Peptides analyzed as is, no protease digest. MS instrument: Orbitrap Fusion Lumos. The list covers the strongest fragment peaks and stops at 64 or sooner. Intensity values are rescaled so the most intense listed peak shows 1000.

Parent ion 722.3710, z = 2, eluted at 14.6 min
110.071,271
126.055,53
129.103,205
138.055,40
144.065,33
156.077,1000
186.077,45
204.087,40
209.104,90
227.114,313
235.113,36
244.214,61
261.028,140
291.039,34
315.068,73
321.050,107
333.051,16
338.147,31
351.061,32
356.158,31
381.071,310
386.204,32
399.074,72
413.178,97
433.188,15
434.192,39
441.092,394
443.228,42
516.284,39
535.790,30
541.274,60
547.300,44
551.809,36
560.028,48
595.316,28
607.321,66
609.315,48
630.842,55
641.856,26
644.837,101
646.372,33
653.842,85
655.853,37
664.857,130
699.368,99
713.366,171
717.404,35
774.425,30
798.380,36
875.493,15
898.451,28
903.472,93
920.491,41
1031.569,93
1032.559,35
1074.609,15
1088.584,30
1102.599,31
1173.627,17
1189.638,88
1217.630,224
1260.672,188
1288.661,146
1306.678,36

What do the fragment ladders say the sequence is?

Precursor (2+) at m/z 722.3710: neutral mass 1442.727 Da.

Reading from the C-terminal end, the y series starts at water plus a proton (19.018):
y1 156.077: +137.059 = H
y2 227.114: +71.037 = A
y3 356.158: +129.044 = E
y4 413.178: +57.020 = G
y5 541.274: +128.096 = K
y? 798.380: +257.106 = tentatively A + W, or E + Q, order unknown
Gap between the last y ion and the whole peptide (MH+): 645.35 = an unassigned stretch

b ladder as read from the N-terminus, with a proton (1.007) as the base:
b? 547.300: +546.293 = an unassigned stretch
b? 646.372: +99.072 = V
b? 717.404: +71.032 = A
b? 774.425: +57.021 = G
b? 903.472: +129.047 = E
b? 1031.569: +128.097 = K
b? 1088.584: +57.015 = G
b? 1217.630: +129.046 = E
b? 1288.661: +71.031 = A
Final b -> MH+ less water: 137.06 = H

That gives [gap 546.293]VAGEKGEAH; these steps do not settle the rest.

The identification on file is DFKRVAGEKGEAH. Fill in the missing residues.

Gap 546.293 -> DFKR (546.291)
Whole peptide: calculated 1442.727 Da, measured 1442.727.

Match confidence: 99%
Peak annotations: y1 +H 156.077, y2 +A 227.114, y3 +E 356.158, y4 +G 413.178, y5 +K 541.274, y8 +AGE 798.380, y12^2+ 664.857, b4 547.300, b5 +V 646.372, b6 +A 717.404, b7 +G 774.425, b8 +E 903.472, b9 +K 1031.569, b9^2+ 516.284, b10 +G 1088.584, b11 +E 1217.630, b11^2+ 609.315, b12 +A 1288.661, b12^2+ 644.837, y2-H2O 209.104, y3-H2O 338.147, y12-H2O^2+ 655.853, b8-H2O^2+ 443.228, b10-H2O^2+ 535.790, a11 1189.638, a12 1260.672, parent-H2O^2+ 713.366, AGEK internal 386.204, imm(H) 110.071